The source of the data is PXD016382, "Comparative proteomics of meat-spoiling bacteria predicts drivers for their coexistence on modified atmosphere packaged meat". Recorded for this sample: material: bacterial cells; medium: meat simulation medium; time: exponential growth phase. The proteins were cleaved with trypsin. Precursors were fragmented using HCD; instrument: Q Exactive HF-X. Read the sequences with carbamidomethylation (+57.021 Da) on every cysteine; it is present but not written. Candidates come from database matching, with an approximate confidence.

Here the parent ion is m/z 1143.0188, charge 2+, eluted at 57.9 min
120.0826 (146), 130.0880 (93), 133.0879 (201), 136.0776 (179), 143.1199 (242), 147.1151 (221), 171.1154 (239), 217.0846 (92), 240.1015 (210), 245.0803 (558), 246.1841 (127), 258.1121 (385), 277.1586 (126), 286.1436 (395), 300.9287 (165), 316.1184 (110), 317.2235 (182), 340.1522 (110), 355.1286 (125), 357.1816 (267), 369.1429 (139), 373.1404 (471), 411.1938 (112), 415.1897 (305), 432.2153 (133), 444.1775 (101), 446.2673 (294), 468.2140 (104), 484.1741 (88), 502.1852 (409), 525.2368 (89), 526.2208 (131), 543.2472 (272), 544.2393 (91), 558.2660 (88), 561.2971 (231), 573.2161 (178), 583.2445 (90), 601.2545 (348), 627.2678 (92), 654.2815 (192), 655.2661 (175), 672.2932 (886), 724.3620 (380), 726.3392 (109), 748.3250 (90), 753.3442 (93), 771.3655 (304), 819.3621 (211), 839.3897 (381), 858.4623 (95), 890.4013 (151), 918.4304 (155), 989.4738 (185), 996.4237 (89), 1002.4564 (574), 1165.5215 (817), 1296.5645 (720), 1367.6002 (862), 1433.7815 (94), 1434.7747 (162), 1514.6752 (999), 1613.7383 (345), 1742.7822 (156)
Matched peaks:
mz,ion
120.08,imm F
130.09,y1-NH3
136.08,imm Y
143.12,a2
147.12,y1
171.12,b2
217.08,DE-CO internal
240.10,EQ-H2O internal
245.08,DE internal
246.18,y2
258.11,EQ internal
286.14,b3
316.12,DEA internal
317.22,y3
355.13,DEQ-H2O internal
357.18,QEV internal
373.14,DEQ internal
415.19,b4
446.27,y4
502.19,DEQE internal
525.24,b5-H2O
526.22,b5-NH3
543.25,b5
561.30,y5
654.28,b6-H2O
655.27,b6-NH3
672.29,b6
724.36,y6
753.34,b7-H2O
771.37,b7
839.39,y7
918.43,b8
989.47,b9
1002.46,y8
1165.52,y9
1296.56,y10
1367.60,y11
1514.68,y12
1613.74,y13
1742.78,y14
Peptide: AVDEQEVFAMYYDYDEAVK
Reliability: 99%
Modifications: none; Formula: C103H145N21O36S; Calculated monoisotopic mass: 2283.9882 Da; Error: +15.3 ppm; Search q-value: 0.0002; From protein: RNA helicase transcriptional accessory protein (tex, A0A1D2LP95); Protein's organism: Brochothrix thermosphacta; Stretches of unproven order: A1-V2